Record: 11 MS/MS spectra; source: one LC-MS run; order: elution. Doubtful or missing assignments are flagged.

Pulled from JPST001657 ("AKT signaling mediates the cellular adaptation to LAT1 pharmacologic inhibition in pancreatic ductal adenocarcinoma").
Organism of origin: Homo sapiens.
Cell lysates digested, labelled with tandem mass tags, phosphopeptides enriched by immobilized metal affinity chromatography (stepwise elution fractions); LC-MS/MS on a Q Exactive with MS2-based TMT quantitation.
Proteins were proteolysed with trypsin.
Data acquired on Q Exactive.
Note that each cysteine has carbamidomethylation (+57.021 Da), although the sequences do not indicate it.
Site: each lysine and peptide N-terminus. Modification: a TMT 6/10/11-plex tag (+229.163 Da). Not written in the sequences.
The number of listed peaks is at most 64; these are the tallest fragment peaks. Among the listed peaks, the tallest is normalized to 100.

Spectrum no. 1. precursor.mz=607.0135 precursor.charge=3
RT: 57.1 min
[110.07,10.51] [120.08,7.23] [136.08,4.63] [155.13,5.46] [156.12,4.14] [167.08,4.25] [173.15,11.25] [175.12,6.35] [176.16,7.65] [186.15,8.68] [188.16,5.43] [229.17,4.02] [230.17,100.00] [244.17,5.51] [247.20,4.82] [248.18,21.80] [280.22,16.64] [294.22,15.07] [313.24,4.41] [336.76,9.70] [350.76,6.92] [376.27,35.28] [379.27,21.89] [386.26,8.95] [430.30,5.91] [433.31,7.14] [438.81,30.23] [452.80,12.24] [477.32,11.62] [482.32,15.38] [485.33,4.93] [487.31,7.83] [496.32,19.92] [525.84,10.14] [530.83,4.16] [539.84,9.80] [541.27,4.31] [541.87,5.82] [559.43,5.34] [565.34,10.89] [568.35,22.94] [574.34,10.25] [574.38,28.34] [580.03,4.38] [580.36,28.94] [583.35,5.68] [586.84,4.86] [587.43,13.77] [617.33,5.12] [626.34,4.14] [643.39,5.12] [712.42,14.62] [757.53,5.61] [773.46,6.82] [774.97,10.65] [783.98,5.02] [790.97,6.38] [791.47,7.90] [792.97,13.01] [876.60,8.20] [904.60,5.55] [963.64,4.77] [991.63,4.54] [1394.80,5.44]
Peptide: KLGFSSS[+79.9663]PTK (confidence 85%); KLGFSS[+79.9663]SPTK (confidence 10%)
The peaks do not settle the modification site.
Protein's organism: Homo sapiens
Assigned peaks (top candidate): 376.27 = y1+, 477.32 = y2+, 574.38 = y3+, 587.43 = b1+, 294.22 = b1++, 350.76 = b2++, 757.53 = b3+, 379.27 = b3++, 904.60 = b4+, 452.80 = b4++, 991.63 = b5+, 496.32 = b5++, 539.84 = b6++, 643.39 = y4-H3PO4+, 487.31 = b5-H2O++, 530.83 = b6-H2O++, 574.34 = b7-H3PO4++, 559.43 = a1+, 876.60 = a4+, 963.64 = a5+, 120.08 = imm(F), 230.17 = tag ion

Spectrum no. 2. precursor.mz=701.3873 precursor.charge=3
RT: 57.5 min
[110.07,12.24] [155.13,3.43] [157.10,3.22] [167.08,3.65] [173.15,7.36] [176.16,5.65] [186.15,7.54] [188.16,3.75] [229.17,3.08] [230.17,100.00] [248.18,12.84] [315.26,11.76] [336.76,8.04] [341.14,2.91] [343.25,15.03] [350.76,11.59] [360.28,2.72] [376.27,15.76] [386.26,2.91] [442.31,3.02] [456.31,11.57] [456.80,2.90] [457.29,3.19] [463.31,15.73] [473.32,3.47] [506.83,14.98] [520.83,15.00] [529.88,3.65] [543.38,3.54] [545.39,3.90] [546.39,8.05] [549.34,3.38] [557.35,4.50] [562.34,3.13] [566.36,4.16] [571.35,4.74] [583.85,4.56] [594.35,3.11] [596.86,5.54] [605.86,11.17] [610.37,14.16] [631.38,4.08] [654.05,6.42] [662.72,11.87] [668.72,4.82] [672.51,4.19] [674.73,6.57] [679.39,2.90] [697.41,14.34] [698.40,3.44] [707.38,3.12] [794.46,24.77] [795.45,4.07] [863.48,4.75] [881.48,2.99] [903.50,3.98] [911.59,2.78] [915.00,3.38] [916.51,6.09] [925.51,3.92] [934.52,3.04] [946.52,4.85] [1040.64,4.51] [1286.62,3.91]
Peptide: IKPNETS[+79.9663]PSFSK (confidence 95%)
Protein's organism: Homo sapiens
Assigned peaks: 376.27 = y1+, 463.31 = y2+, 610.37 = y3+, 697.41 = y4+, 794.46 = y5+, 343.25 = b1+, 350.76 = b2++, 456.31 = b4++, 1040.64 = b5+, 520.83 = b5++, 571.35 = b6++, 863.48 = y6-H3PO4+, 562.34 = b6-H2O++, 605.86 = b7-H3PO4++, 315.26 = a1+, 668.72 = precursor-H3PO4+++, 341.14 = int. PNE, 698.40 = int. KPNE, 230.17 = tag ion

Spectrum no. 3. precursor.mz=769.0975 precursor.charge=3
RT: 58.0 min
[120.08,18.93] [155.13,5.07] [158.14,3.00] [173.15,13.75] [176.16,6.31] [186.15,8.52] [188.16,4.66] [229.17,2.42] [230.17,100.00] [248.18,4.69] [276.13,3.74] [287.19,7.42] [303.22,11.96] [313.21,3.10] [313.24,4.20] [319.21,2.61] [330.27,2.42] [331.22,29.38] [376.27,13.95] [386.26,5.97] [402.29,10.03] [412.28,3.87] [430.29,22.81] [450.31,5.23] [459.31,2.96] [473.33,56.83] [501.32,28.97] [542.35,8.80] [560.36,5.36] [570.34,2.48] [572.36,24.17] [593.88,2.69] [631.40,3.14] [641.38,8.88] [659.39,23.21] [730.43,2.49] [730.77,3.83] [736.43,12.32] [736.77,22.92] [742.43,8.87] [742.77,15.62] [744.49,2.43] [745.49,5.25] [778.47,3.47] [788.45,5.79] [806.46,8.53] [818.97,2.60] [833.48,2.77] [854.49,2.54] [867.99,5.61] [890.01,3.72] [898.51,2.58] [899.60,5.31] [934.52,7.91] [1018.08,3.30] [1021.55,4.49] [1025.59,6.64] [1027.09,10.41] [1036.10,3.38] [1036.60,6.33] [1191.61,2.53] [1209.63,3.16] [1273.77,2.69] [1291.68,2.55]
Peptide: TVAASFQSTSVKS[+79.9663]PK (confidence 95%)
Protein's organism: Homo sapiens
Assigned peaks: 376.27 = y1+, 473.33 = y2+, 331.22 = b1+, 430.29 = b2+, 501.32 = b3+, 572.36 = b4+, 659.39 = b5+, 806.46 = b6+, 934.52 = b7+, 1021.55 = b8+, 1209.63 = b10+, 833.48 = b12++, 542.35 = y3-H3PO4+, 899.60 = y4-H3PO4+, 450.31 = y4-H3PO4++, 593.88 = y7-H3PO4++, 1273.77 = y8-H3PO4+, 412.28 = b2-H2O+, 641.38 = b5-H2O+, 788.45 = b6-H2O+, 1191.61 = b10-H2O+, 1291.68 = b11-NH3+, 867.99 = b13-H3PO4++, 303.22 = a1+, 402.29 = a2+, 631.40 = a5+, 778.47 = a6+, 736.43 = precursor-H3PO4+++, 276.13 = int. FQ, 120.08 = imm(F), 230.17 = tag ion, 736.77 = precursor-H3PO4+++ 13C

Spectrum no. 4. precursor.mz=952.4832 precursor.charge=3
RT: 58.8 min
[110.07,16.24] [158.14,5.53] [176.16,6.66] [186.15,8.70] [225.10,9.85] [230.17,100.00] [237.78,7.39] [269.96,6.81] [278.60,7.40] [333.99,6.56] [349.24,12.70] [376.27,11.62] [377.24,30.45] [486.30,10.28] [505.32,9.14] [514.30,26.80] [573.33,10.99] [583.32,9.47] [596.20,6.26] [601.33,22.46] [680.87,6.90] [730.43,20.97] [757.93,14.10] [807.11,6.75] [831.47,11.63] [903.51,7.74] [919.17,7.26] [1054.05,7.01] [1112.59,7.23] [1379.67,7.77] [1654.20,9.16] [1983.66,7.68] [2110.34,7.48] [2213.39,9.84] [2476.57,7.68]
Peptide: FHSPSTTWS[+79.9663]PNKDTPQEK via the M+1 peak (confidence 45%); FHSPS[+79.9663]TTWSPNKDTPQEK via the M+1 peak (confidence 20%); FHSPST[+79.9663]TWSPNKDTPQEK via the M+1 peak (confidence 10%); FHSPSTT[+79.9663]WSPNKDTPQEK via the M+1 peak (confidence 10%); something else (confidence 15%)
The peaks do not settle the modification site.
Protein's organism: Homo sapiens
Assigned peaks (top candidate): 376.27 = y1+, 505.32 = y2+, 730.43 = y4+, 831.47 = y5+, 757.93 = y9++, 377.24 = b1+, 514.30 = b2+, 601.33 = b3+, 583.32 = b3-H2O+, 349.24 = a1+, 486.30 = a2+, 573.33 = a3+, 225.10 = int. HS, 110.07 = imm(H), 230.17 = tag ion

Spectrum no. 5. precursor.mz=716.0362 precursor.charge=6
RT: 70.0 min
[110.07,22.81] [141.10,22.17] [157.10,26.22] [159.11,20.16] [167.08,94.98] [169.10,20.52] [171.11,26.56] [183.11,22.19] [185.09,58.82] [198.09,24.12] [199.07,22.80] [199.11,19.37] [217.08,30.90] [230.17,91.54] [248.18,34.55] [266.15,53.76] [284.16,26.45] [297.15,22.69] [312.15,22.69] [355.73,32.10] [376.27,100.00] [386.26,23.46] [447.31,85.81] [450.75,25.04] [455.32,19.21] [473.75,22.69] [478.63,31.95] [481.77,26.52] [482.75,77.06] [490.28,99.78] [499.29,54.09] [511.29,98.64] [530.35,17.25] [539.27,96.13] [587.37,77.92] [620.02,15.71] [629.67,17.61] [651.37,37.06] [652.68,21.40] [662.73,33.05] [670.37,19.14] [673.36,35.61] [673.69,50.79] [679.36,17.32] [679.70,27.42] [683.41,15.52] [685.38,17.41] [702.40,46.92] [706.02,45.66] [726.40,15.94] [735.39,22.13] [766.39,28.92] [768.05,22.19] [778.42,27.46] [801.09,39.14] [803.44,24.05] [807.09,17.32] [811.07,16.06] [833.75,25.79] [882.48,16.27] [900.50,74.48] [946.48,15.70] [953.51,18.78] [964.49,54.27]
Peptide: RRVS[+79.9663]GPDPKPGSNCSPAQSVLSEVPSVPTN[+0.9840]GM[+15.9949]AK (confidence 90%)
Protein's organism: Homo sapiens
Assigned peaks: 376.27 = y1+, 447.31 = y2+, 651.37 = y4+, 766.39 = y5+, 964.49 = y7+, 482.75 = y7++, 539.27 = b7++, 511.29 = b9+++, 629.67 = b13+++, 768.05 = b17+++, 530.35 = y3-CH4SO+, 587.37 = y4-CH4SO+, 702.40 = y5-CH4SO+, 803.44 = y6-CH4SO+, 900.50 = y7-CH4SO+, 946.48 = y7-H2O+, 450.75 = y7-CH4SO++, 473.75 = y7-H2O++, 355.73 = b4-H3PO4++, 490.28 = b7-H3PO4++, 266.15 = int. VPS-H2O, 284.16 = int. VPS, 297.15 = int. PAQ, 230.17 = tag ion

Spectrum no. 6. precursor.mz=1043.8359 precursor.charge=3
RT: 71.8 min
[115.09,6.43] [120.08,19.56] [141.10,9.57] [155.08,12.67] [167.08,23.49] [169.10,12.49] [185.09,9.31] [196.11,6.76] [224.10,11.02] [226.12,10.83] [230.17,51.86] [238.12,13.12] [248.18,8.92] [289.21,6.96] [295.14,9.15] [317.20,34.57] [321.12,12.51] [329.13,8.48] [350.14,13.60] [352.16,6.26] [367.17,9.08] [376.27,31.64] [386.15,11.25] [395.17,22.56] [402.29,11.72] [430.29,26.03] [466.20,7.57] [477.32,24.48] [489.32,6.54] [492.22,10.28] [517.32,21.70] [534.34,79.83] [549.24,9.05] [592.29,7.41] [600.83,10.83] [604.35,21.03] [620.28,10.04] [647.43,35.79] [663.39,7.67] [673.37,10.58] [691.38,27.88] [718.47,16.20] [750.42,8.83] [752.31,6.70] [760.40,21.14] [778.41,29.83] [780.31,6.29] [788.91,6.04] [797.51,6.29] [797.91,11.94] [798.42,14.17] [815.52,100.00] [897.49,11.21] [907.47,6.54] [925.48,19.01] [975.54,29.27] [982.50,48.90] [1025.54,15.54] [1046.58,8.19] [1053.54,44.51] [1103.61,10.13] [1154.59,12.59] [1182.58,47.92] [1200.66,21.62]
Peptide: SISSSSFGAEPSAPGGGGS[+79.9663]PGACPALGTK (confidence 90%); SISSSSFGAEPS[+79.9663]APGGGGSPGACPALGTK (confidence 5%)
The peaks do not settle the modification site.
Protein's organism: Homo sapiens
Assigned peaks (top candidate): 376.27 = y1+, 477.32 = y2+, 534.34 = y3+, 647.43 = y4+, 718.47 = y5+, 815.52 = y6+, 975.54 = y7+, 1046.58 = y8+, 1103.61 = y9+, 1200.66 = y10+, 600.83 = y10++, 317.20 = b1+, 430.29 = b2+, 517.32 = b3+, 604.35 = b4+, 691.38 = b5+, 778.41 = b6+, 925.48 = b7+, 982.50 = b8+, 1053.54 = b9+, 1182.58 = b10+, 797.51 = y6-H2O+, 797.91 = y16-H3PO4++, 673.37 = b5-H2O+, 760.40 = b6-H2O+, 907.47 = b7-H2O+, 289.21 = a1+, 402.29 = a2+, 489.32 = a3+, 663.39 = a5+, 750.42 = a6+, 897.49 = a7+, 1025.54 = a9+, 1154.59 = a10+, 141.10 = int. AP-CO, 155.08 = int. PG, 167.08 = int. PS-H2O, 169.10 = int. AP, 185.09 = int. PS, 226.12 = int. APG, 329.13 = int. ACP, 386.15 = int. PGAC, 120.08 = imm(F), 230.17 = tag ion, 798.42 = y16-H3PO4++ 13C

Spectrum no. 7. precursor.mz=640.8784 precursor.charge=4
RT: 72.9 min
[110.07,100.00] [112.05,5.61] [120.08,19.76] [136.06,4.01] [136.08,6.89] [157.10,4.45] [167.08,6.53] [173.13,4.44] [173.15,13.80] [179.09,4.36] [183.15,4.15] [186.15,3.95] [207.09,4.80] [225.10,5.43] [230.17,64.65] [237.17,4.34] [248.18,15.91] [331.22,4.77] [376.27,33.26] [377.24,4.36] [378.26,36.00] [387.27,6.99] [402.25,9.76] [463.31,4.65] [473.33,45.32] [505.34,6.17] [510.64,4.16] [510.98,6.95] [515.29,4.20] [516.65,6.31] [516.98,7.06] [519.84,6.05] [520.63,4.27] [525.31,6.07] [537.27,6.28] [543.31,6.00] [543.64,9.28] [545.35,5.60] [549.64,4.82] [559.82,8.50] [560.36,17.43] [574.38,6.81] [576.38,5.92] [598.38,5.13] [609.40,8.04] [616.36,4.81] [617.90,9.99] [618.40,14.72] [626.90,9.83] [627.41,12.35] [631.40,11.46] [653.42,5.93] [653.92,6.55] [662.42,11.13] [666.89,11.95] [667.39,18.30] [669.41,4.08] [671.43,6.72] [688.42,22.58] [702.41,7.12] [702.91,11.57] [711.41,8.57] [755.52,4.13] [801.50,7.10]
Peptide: VKS[+79.9663]PVSLTAHSLIGASPK via the M+1 peak (confidence 95%)
Protein's organism: Homo sapiens
Assigned peaks: 376.27 = y1+, 473.33 = y2+, 237.17 = y2++, 560.36 = y3+, 631.40 = y4+, 688.42 = y5+, 801.50 = y6+, 525.31 = b5++, 711.41 = b9++, 667.39 = b15+++, 755.52 = b3-H3PO4+, 378.26 = b3-H3PO4++, 519.84 = b6-H3PO4++, 559.82 = b6-H2O++, 576.38 = b7-H3PO4++, 616.36 = b7-H2O++, 626.90 = b8-H3PO4++, 666.89 = b8-H2O++, 662.42 = b9-H3PO4++, 702.41 = b9-H2O++, 207.09 = int. HS-H2O, 225.10 = int. HS, 110.07 = imm(H), 230.17 = tag ion, 627.41 = b8-H3PO4++ 13C, 702.91 = b9-H2O++ 13C

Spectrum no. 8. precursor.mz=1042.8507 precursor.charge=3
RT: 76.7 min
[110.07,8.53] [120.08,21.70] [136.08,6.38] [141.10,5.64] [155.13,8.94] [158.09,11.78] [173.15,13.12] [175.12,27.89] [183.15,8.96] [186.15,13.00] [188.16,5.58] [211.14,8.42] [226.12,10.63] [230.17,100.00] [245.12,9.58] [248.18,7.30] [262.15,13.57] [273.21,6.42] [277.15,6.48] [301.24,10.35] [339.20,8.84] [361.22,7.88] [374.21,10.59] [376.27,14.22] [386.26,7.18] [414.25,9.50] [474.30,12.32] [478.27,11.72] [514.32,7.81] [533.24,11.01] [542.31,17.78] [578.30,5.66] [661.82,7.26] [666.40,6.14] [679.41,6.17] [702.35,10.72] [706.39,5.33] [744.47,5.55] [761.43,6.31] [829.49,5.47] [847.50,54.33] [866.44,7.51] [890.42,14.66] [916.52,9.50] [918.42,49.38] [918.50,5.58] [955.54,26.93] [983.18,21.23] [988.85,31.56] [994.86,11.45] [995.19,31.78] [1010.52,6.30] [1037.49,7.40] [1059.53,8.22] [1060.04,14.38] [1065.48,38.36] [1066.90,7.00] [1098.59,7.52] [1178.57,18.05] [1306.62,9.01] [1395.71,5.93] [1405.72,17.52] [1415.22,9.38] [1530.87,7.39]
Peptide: PSQCSEFIQQSSM[+15.9949]KS[+79.9663]PLYLVSR (confidence 95%)
Protein's organism: Homo sapiens
Assigned peaks: 175.12 = y1+, 262.15 = y2+, 361.22 = y3+, 474.30 = y4+, 847.50 = y7+, 414.25 = b2+, 542.31 = b3+, 702.35 = b4+, 918.42 = b6+, 1065.48 = b7+, 1178.57 = b8+, 1306.62 = b9+, 158.09 = y1-NH3+, 245.12 = y2-NH3+, 829.49 = y7-H2O+, 916.52 = y8-H3PO4+, 386.26 = a2+, 514.32 = a3+, 890.42 = a6+, 1037.49 = a7+, 374.21 = int. PLY, 120.08 = imm(F), 136.08 = imm(Y), 230.17 = tag ion

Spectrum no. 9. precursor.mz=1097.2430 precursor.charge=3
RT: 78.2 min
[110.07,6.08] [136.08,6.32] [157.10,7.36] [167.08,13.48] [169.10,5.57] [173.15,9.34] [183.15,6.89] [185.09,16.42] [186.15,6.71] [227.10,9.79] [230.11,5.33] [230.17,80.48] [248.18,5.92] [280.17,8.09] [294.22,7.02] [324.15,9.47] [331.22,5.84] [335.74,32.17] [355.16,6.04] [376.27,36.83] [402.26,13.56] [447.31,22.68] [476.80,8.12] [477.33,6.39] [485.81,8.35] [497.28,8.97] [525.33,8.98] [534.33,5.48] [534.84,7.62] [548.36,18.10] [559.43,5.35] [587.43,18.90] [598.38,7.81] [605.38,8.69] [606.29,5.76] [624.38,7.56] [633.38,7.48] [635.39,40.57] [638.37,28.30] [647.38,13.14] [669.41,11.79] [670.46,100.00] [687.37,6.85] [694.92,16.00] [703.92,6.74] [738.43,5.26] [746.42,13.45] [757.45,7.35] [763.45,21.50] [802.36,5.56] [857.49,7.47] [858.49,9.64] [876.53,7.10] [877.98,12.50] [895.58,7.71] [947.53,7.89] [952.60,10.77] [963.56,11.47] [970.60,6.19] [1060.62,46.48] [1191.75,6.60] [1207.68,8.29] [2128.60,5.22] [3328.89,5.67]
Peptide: KT[+79.9663]PQGPPEIYSDTQFPSLQSTAK via the M+2 peak (confidence 99%)
Protein's organism: Homo sapiens
Assigned peaks: 376.27 = y1+, 447.31 = y2+, 548.36 = y3+, 635.39 = y4+, 763.45 = y5+, 876.53 = y6+, 963.56 = y7+, 1060.62 = y8+, 1207.68 = y9+, 587.43 = b1+, 294.22 = b1++, 497.28 = b4++, 687.37 = b8++, 746.42 = y5-NH3+, 670.46 = b2-H3PO4+, 335.74 = b2-H3PO4++, 895.58 = b4-H3PO4+, 952.60 = b5-H3PO4+, 476.80 = b5-H3PO4++, 525.33 = b6-H3PO4++, 638.37 = b8-H3PO4++, 694.92 = b9-H3PO4++, 559.43 = a1+, 157.10 = int. PS-CO, 167.08 = int. PS-H2O, 185.09 = int. PS, 227.10 = int. PE, 230.11 = int. TQ, 324.15 = int. PPE, 606.29 = int. PQGPPE, 136.08 = imm(Y), 230.17 = tag ion

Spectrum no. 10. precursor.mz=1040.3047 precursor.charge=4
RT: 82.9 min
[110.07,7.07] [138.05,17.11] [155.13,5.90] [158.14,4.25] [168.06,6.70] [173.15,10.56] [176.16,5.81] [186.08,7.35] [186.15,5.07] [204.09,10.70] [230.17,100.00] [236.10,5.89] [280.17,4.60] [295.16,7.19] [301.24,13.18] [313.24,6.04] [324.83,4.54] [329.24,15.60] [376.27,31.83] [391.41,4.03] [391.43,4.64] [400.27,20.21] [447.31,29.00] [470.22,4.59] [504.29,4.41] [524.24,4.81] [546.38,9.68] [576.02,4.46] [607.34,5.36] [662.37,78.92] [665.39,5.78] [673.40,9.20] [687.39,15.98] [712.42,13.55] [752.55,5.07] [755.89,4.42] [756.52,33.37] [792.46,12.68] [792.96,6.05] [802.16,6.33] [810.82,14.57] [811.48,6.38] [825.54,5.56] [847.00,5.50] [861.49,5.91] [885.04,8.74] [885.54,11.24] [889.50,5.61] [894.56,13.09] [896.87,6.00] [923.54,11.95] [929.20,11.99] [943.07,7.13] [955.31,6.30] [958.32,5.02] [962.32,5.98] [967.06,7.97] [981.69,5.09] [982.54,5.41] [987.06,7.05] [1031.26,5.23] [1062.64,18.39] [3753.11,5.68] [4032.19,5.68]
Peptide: VAFDPEQKPLHGVLKT[+79.9663]PTSS[+79.9663]PASS[+79.9663]PLVAK (confidence 20%); VAFDPEQKPLHGVLKTPTSS[+79.9663]PAS[+79.9663]S[+79.9663]PLVAK (confidence 15%); VAFDPEQKPLHGVLKTPTS[+79.9663]S[+79.9663]PASS[+79.9663]PLVAK (confidence 10%); VAFDPEQKPLHGVLKT[+79.9663]PTSSPAS[+79.9663]S[+79.9663]PLVAK (confidence 10%); something else (confidence 45%)
The peaks do not settle the modification site.
Assigned peaks (top candidate): 376.27 = y1+, 447.31 = y2+, 546.38 = y3+, 756.52 = y5+, 329.24 = b1+, 400.27 = b2+, 662.37 = b4+, 687.39 = b8++, 792.46 = b10++, 889.50 = b12++, 825.54 = y6-H3PO4+, 987.06 = b14-NH3++, 301.24 = a1+, 504.29 = int. PLHGV, 712.42 = int. PEQK, 110.07 = imm(H), 230.17 = tag ion

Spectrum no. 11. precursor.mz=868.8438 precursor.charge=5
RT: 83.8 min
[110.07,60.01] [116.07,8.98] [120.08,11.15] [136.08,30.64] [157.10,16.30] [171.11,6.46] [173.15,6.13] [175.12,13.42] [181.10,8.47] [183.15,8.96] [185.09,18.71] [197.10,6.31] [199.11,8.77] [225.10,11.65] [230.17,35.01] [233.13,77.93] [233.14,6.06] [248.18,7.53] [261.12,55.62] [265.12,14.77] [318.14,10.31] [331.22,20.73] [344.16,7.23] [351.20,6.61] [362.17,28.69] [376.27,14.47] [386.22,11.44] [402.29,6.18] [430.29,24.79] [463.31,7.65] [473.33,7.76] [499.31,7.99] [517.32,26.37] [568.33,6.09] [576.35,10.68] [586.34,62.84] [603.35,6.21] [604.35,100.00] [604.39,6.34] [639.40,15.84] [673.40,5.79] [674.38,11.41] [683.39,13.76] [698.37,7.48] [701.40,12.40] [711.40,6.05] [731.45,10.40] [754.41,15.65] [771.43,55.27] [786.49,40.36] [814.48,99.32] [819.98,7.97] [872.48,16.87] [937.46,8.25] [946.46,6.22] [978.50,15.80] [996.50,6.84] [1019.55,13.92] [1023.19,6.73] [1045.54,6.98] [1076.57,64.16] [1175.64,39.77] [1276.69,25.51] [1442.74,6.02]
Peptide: TVSSPIPYT[+79.9663]PSPSSSRPISPGLSYASHTVGFTPPTSLTR via the M+1 peak (confidence 40%); TVSSPIPYTPS[+79.9663]PSSSRPISPGLSYASHTVGFTPPTSLTR via the M+1 peak (confidence 15%); TVSSPIPYTPSPSSSRPIS[+79.9663]PGLSYASHTVGFTPPTSLTR via the M+1 peak (confidence 10%); something else (confidence 35%)
The peaks do not settle the modification site.
Assigned peaks (top candidate): 175.12 = y1+, 674.38 = y6+, 771.43 = y7+, 386.22 = y7++, 872.48 = y8+, 1019.55 = y9+, 1076.57 = y10+, 1175.64 = y11+, 1276.69 = y12+, 331.22 = b1+, 430.29 = b2+, 517.32 = b3+, 604.35 = b4+, 701.40 = b5+, 814.48 = b6+, 754.41 = y7-NH3+, 698.37 = y13-H2O++, 499.31 = b3-H2O+, 586.34 = b4-H2O+, 683.39 = b5-H2O+, 402.29 = a2+, 576.35 = a4+, 673.40 = a5+, 786.49 = a6+, 157.10 = int. VG, 171.11 = int. GL, 181.10 = int. TP-H2O, 185.09 = int. SP, 197.10 = int. SH-CO, 199.11 = int. TP, 225.10 = int. SH, 233.13 = int. PY-CO, 261.12 = int. PY, 110.07 = imm(H), 120.08 = imm(F), 136.08 = imm(Y), 230.17 = tag ion